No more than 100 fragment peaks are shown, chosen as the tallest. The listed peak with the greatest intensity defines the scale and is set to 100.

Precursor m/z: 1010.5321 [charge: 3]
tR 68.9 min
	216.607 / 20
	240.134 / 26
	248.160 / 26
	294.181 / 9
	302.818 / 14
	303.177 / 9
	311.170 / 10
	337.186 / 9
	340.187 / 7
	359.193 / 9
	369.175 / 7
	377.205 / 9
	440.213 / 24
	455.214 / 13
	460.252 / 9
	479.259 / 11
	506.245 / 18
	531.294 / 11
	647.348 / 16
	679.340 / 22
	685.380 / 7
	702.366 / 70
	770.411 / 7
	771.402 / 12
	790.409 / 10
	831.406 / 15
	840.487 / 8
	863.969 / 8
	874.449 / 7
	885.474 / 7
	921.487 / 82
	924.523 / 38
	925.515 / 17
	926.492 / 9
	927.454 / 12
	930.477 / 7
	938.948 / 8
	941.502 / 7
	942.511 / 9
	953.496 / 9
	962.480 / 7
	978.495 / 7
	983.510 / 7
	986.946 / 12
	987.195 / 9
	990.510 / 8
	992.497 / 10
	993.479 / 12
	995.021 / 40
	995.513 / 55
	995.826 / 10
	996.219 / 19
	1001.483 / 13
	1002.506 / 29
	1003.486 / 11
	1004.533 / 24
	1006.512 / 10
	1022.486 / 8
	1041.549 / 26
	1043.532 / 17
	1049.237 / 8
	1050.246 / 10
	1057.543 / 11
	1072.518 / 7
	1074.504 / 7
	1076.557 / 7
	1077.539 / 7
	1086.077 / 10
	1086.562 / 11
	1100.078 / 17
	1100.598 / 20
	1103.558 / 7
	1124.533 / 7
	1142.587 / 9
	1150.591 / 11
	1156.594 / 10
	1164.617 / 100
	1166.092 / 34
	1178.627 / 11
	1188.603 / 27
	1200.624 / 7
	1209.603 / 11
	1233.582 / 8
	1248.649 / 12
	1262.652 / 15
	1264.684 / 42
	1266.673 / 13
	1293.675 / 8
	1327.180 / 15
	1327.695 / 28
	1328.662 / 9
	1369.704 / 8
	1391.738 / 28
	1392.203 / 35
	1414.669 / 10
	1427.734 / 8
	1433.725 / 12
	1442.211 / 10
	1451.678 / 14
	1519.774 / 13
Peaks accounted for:
y2+	248.160
y3+	377.205
y4+	506.245
y6+	702.366
y7+	831.406
y9+	1041.549
y10+	1188.603
b12++	685.380
b16++	863.969
b17++	921.487
b18++	995.021
b19++	1043.532
b20++	1100.078
b21++	1164.617
b23++	1262.652
b24++	1327.180
b25++	1391.738
b26++	1442.211
y3-H2O+	359.193
y8-H2O+	926.492
y8-NH3+	927.454
y12-NH3+	1414.669
y18-NH3++	992.497
b26-NH3++	1433.725
prec-H2O+++	1004.533
PLE internal	340.187
EPVE internal	455.214
Rank 1: TARVNMTVRQVLATGQDFPLEPVEETK (prob. 0.90)
Monoisotopic mass: 3028.5652 Da; Protein: Nucleic acid dioxygenase ALKBH1 (Alkbh1, P0CB42); Residues: 336-362; Species: Mus musculus; Precursor neutral mass: 3028.574 Da; Order not fixed by the main ion series: T1-L12, A13-Q16, P22-V23

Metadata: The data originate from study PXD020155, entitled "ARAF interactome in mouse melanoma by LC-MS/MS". The analysed material came from Mus musculus. Recorded for this sample: strain: NRAS-mutated mouse melanoma cells; material: cultured melanoma cells; medium: HAM F-12 with 10% fetal bovine serum; extract: anti-ARAF immunoprecipitation, on-bead tryptic digest. Proteolysis was carried out with trypsin. Instrument: Q Exactive HF-X; fragmentation: HCD.